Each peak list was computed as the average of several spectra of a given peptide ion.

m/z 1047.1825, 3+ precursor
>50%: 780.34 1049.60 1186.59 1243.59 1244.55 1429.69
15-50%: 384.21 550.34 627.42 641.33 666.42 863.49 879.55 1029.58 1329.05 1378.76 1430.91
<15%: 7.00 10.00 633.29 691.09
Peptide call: AQALGVSINDINTTLGAAWGGSYVN(deam)DFIDR
Match confidence: 90%
Other contenders: none
Modifications: deamidation on N25
Chemical formula: C138H211N37O47
Monoisotopic mass: 3138.5258 Da
Share of listed intensity explained: 80%
Protein match: Multidrug efflux pump subunit AcrB (acrB, P31224)
Species: Escherichia coli
Order not fixed by the main ion series: A1-L4, G5-S7, I8-I11, N12-A18, G21-S22, N25-D26, F27-R30
Peak identities: b4 (384.21) | y4 (550.34) | b7 (627.42) | b14-18(2+) (691.09) | y6 (780.34) | y7 (879.55) | y19(2+) (1029.58) | b22(2+) (1049.60) | y10 (1186.59) | y11 (1243.59) | y11 13C (1244.55) | y26(2+) (1378.76) | y12 (1429.69)

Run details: Taxonomy: Escherichia coli. The data were collected using HCD fragmentation. MS2 resolution: low (0.5 m/z tolerance).